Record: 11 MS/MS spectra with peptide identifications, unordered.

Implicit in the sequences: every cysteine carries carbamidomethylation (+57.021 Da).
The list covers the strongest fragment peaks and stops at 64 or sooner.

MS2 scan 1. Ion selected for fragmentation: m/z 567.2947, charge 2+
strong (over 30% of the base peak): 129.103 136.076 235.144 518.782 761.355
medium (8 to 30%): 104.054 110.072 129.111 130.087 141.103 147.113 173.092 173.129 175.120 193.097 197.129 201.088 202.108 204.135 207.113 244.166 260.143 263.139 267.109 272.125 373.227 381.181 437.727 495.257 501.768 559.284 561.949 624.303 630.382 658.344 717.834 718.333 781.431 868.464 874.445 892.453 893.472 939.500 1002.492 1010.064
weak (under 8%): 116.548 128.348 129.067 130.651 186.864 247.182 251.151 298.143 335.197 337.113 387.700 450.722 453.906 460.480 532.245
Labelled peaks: {"imm. M": 104.054, "imm. H": 110.072, "y1-H2O": 129.103, "y1-NH3": 130.087, "imm. Y": 136.076, "y1": 147.113, "y2": 204.135, "b2": 260.143, "b3": 373.227, "y6(2+)": 381.181, "y7(2+)": 437.727, "y4": 495.257, "y8(2+)": 501.768, "y5": 624.303, "y6": 761.355, "y7": 874.445}
Rank 1: MKIHEYQGK, very high

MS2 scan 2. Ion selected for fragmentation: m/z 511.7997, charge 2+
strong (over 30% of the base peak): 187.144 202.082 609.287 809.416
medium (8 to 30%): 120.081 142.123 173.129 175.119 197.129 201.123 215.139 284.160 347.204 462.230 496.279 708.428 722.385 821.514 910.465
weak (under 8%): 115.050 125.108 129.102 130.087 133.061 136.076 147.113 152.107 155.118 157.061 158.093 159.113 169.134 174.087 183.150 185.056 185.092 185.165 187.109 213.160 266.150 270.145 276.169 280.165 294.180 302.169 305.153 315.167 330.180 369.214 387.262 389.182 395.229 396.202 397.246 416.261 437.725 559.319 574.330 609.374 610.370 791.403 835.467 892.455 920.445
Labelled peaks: {"imm. F": 120.081, "y1-H2O": 129.102, "y1-NH3": 130.087, "y1": 147.113, "a2": 174.087, "b2-NH3": 185.056, "b2": 202.082, "y2-H2O": 276.169, "y2": 294.180, "b3": 315.167, "y3": 395.229, "y4": 496.279, "y6": 708.428, "y7": 821.514}
Rank 1: SNIVLTTFK, very high

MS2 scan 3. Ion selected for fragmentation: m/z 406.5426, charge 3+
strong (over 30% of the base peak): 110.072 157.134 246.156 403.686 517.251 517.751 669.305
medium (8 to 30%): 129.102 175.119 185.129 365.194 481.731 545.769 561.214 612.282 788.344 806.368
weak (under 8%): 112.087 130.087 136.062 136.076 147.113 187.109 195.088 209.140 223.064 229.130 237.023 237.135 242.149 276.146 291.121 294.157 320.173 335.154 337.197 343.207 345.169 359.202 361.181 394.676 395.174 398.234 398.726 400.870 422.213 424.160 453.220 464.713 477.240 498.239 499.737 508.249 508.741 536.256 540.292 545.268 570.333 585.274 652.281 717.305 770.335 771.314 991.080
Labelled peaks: {"imm. H": 110.072, "imm. R-NH3": 112.087, "a2": 157.134, "y1": 175.119, "b2": 185.129, "internal HG": 195.088, "internal VH-CO": 209.140, "y2-NH3": 229.130, "internal VH": 237.135, "internal LAG": 242.149, "y2": 246.156, "internal GVH": 294.157, "y6(2+)": 335.154, "y10(3+)": 345.169, "y3": 361.181, "internal AGVH": 365.194, "y7-H2O(2+)": 394.676, "y7-NH3(2+)": 395.174, "precursor-NH3(3+)": 400.870, "y7(2+)": 403.686, "internal GNHD": 424.160, "y8(2+)": 453.220, "y9(2+)": 481.731, "y4": 498.239, "y10-H2O(2+)": 508.249, "y10-NH3(2+)": 508.741, "y10(2+)": 517.251, "y10(2+) 13C": 517.751, "y5": 612.282, "y6-NH3": 652.281, "y6": 669.305, "y7-H2O": 788.344, "y7": 806.368}
Rank 1: ALAGVHGNHDAR, very high

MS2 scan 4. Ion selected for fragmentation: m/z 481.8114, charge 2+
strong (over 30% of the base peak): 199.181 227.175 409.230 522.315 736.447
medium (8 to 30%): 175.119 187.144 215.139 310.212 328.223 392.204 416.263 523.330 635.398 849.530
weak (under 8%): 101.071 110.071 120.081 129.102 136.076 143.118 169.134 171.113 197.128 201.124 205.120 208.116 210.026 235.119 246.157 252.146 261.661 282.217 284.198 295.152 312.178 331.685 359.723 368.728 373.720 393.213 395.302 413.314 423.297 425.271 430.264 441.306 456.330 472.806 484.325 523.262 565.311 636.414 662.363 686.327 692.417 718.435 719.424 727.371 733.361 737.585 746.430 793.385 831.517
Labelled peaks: {"imm. H": 110.071, "y1": 175.119, "internal LT-CO": 187.144, "internal LT-H2O": 197.128, "a2": 199.181, "internal LT": 215.139, "b2": 227.175, "internal PH": 235.119, "y4(2+)": 261.661, "y2-NH3": 295.152, "b3-H2O": 310.212, "y2": 312.178, "b3": 328.223, "y6-H2O(2+)": 359.723, "y6(2+)": 368.728, "y3-NH3": 392.204, "y3": 409.230, "a4": 413.314, "y7-H2O(2+)": 416.263, "b4-H2O": 423.297, "y7(2+)": 425.271, "b4": 441.306, "precursor-H2O(2+)": 472.806, "y4": 522.315, "y5": 635.398, "y6-H2O": 718.435, "y6-NH3": 719.424, "y6": 736.447, "y7-H2O": 831.517, "y7": 849.530}
Rank 1: ILTLLPHR, very high

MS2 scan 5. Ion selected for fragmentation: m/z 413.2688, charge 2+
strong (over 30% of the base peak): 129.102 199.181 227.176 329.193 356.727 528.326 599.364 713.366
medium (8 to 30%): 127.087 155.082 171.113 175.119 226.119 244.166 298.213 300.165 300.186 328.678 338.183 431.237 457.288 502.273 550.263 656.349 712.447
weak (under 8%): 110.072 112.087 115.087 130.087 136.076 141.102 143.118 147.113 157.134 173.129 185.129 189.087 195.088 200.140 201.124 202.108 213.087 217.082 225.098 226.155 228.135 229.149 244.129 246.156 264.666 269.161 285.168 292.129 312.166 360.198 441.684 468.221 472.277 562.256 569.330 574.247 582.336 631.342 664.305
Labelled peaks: {"imm. R-NH3": 112.087, "internal PG-CO": 127.087, "internal PG": 155.082, "internal LA-CO": 157.134, "y1": 175.119, "internal LA": 185.129, "a2": 199.181, "internal AK": 200.140, "internal KP": 226.155, "b2": 227.176, "y4(2+)": 229.149, "y5(2+)": 264.666, "b3": 298.213, "y6(2+)": 300.186, "y3-NH3": 312.166, "y3": 329.193, "y7(2+)": 356.727, "y4": 457.288, "y5": 528.326, "y6-NH3": 582.336, "y6": 599.364, "y7": 712.447}
Rank 1: LLAAKPGR, very high

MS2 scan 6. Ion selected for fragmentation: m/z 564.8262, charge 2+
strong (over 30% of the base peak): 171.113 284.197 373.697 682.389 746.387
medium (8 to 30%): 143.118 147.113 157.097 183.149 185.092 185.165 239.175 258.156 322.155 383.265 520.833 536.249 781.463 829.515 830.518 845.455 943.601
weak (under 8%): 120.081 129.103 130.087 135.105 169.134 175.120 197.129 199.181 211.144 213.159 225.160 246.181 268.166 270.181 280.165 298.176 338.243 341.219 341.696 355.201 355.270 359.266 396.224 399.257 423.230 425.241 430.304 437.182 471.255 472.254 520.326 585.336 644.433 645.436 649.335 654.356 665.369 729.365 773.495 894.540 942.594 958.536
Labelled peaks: {"a2": 143.118, "internal VP-CO": 169.134, "b2": 171.113, "y1": 175.120, "internal PI-CO": 183.149, "internal IV-CO": 185.165, "internal VP": 197.129, "internal PI": 211.144, "internal IV": 213.159, "y2-CH4SO": 258.156, "b3": 284.197, "y2": 322.155, "y6-CH4SO(2+)": 341.696, "a4": 355.270, "y6(2+)": 373.697, "b4": 383.265, "y7(2+)": 423.230, "internal PIVD": 425.241, "y3": 437.182, "y8-NH3(2+)": 471.255, "y4-CH4SO": 472.254, "y4": 536.249, "y5-CH4SO": 585.336, "y5": 649.335, "y6-CH4SO": 682.389, "y6-NH3": 729.365, "y6": 746.387, "y7": 845.455, "y8-CH4SO": 894.540, "y8": 958.536}
Rank 1: GIIVPIVDM[Oxidation]R, very high

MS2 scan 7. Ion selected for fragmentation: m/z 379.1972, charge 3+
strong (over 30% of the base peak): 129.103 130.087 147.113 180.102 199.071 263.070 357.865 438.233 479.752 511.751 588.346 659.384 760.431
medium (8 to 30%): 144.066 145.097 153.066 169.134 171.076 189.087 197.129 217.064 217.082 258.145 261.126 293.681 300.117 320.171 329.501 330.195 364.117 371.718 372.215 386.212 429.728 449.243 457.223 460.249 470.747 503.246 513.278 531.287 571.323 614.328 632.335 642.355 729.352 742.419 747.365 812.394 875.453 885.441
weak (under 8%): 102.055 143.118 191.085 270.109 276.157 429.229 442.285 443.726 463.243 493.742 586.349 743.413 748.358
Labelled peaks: {"imm. E": 102.055, "y1-H2O": 129.103, "y1-NH3": 130.087, "y1": 147.113, "internal DT-CO": 189.087, "b2-CH4SO": 197.129, "internal DT-H2O": 199.071, "internal DT": 217.082, "y2-H2O": 258.145, "b2": 261.126, "internal M[Oxidation]D": 263.070, "y2": 276.157, "y6(2+)": 330.195, "precursor-CH4SO(3+)": 357.865, "internal M[Oxidation]DT": 364.117, "y7-H2O(2+)": 371.718, "internal TAGR": 386.212, "y8-H2O(2+)": 429.229, "y8(2+)": 438.233, "y9-CH4SO(2+)": 479.752, "y9(2+)": 511.751, "y5-NH3": 571.323, "y5": 588.346, "y6-NH3": 642.355, "y6": 659.384, "y7-H2O": 742.419, "y7": 760.431, "y8": 875.453}
Rank 1: IM[Oxidation]DTAGRVEK, very high

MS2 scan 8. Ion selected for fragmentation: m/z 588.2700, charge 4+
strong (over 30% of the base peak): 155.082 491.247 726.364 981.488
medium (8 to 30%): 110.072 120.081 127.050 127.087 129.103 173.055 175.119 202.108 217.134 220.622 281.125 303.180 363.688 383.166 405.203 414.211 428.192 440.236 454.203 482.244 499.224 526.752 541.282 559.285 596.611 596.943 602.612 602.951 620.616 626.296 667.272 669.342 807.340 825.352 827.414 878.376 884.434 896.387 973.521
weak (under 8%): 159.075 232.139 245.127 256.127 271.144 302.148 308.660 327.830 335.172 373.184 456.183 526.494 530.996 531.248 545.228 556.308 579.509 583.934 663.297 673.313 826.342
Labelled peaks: {"imm. H": 110.072, "imm. F": 120.081, "internal GP-CO": 127.087, "internal GP": 155.082, "internal SA": 159.075, "b2": 173.055, "y1": 175.119, "internal PF-CO": 217.134, "y4(2+)": 220.622, "y2": 232.139, "internal PF": 245.127, "internal SAP": 256.127, "y5(2+)": 271.144, "internal GPF": 302.148, "y3": 303.180, "y11(3+)": 327.830, "y7(2+)": 335.172, "y8(2+)": 363.688, "internal GPFA": 373.184, "y9-H2O(2+)": 405.203, "y9(2+)": 414.211, "y4": 440.236, "b5-H2O": 456.183, "y11-H2O(2+)": 482.244, "y11(2+)": 491.247, "y5": 541.282, "b6": 545.228, "y21(3+)": 602.612, "y21(3+) 13C": 602.951, "y22(3+)": 626.296, "y7": 669.342, "y8": 726.364, "y9": 827.414, "y10": 884.434, "b22-H2O(2+)": 896.387, "y11": 981.488}
Rank 1: GDGPFAGGAGHTADSAPGTGGATHAGR, very high

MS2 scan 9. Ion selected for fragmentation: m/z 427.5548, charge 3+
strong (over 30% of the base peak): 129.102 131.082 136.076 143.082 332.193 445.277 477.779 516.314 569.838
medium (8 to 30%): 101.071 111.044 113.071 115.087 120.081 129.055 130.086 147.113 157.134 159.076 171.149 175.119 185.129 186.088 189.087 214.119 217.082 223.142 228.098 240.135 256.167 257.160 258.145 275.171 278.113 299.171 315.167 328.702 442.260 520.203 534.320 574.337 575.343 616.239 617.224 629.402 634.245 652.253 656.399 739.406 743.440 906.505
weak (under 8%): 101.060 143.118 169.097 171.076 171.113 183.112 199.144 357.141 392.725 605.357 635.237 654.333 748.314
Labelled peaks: {"imm. Q": 101.071, "y1-H2O": 129.102, "y1-NH3": 130.086, "a2": 131.082, "imm. Y": 136.076, "internal LG-CO": 143.118, "y1": 147.113, "internal LA-CO": 157.134, "b2": 159.076, "internal TS-H2O": 171.076, "internal LG": 171.113, "internal LA": 185.129, "internal GQ": 186.088, "internal TS": 189.087, "internal SE": 217.082, "y4(2+)": 223.142, "b3-H2O": 228.098, "y2-H2O": 257.160, "y2-NH3": 258.145, "y2": 275.171, "internal YN": 278.113, "internal NLA": 299.171, "y3-NH3": 315.167, "y3": 332.193, "b4-H2O": 357.141, "y4": 445.277, "y5": 516.314, "b5-H2O": 520.203, "y6": 629.402, "b6-H2O": 634.245, "b6-NH3": 635.237, "b6": 652.253, "y7": 743.440, "b7-NH3": 748.314, "y8": 906.505}
Rank 1: GTSEYNLALGQK, very high

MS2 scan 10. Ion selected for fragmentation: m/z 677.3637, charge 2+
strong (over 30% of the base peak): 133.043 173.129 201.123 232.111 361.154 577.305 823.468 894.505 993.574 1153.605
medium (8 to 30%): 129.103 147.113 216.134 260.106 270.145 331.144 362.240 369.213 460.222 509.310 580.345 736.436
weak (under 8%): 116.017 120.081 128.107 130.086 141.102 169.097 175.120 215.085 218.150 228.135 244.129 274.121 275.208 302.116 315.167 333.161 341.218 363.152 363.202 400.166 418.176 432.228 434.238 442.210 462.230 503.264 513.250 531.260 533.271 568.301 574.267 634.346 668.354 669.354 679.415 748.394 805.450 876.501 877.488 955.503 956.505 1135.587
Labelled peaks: {"imm. F": 120.081, "y1-H2O": 129.103, "y1-NH3": 130.086, "imm. C(cam)": 133.043, "y1": 147.113, "a2": 173.129, "b2": 201.123, "internal SK": 216.134, "internal GVA": 228.135, "internal CV-CO": 232.111, "internal SGV": 244.129, "internal CV": 260.106, "internal IC": 274.121, "y2": 275.208, "internal VASG": 315.167, "internal CVA": 331.144, "a3": 333.161, "b3": 361.154, "y3": 362.240, "internal FSK": 363.202, "internal CVAS": 418.176, "a4": 432.228, "internal AFSK": 434.238, "b4-H2O": 442.210, "b4": 460.222, "a5": 503.264, "y4": 509.310, "b5-H2O": 513.250, "b5": 531.260, "y11-H2O(2+)": 568.301, "y11(2+)": 577.305, "y5": 580.345, "precursor-H2O(2+)": 668.354, "y6": 679.415, "y7": 736.436, "y8-H2O": 805.450, "y8": 823.468, "y9-H2O": 876.501, "y9": 894.505, "y10": 993.574, "y11-H2O": 1135.587, "y11": 1153.605}
Rank 1: SICVASGVAFSKK, very high

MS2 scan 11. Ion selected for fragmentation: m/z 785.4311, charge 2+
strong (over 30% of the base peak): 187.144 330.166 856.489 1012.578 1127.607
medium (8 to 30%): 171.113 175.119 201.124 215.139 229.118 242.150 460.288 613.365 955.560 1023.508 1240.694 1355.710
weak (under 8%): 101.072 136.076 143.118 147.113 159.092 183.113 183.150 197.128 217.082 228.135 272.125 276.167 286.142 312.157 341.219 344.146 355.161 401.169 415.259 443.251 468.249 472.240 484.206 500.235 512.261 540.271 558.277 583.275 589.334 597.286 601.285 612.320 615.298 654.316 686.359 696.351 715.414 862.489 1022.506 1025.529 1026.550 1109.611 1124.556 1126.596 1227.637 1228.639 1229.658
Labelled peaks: {"internal VA-CO": 143.118, "internal VA": 171.113, "y1": 175.119, "a2": 187.144, "b2-H2O": 197.128, "internal ID-CO": 201.124, "b2": 215.139, "internal GVA": 228.135, "internal ID": 229.118, "internal DGV": 272.125, "y2": 276.167, "internal LDG": 286.142, "b3-H2O": 312.157, "b3": 330.166, "internal DLD": 344.146, "internal DLDG": 401.169, "b4": 443.251, "y4": 460.288, "b5-H2O": 540.271, "b5": 558.277, "y5": 589.334, "b6-H2O": 597.286, "b6": 615.298, "b7-H2O": 696.351, "y8": 856.489, "y9": 955.560, "y10": 1012.578, "y11": 1127.607, "y12": 1240.694, "y13": 1355.710}
Rank 1: TIDLDGVAPVEAITR, very high

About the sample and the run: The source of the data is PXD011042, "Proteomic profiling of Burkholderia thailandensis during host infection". The study's record names Homo sapiens and Burkholderia thailandensis. Proteins were proteolysed with trypsin. The measurements were made on Q Exactive.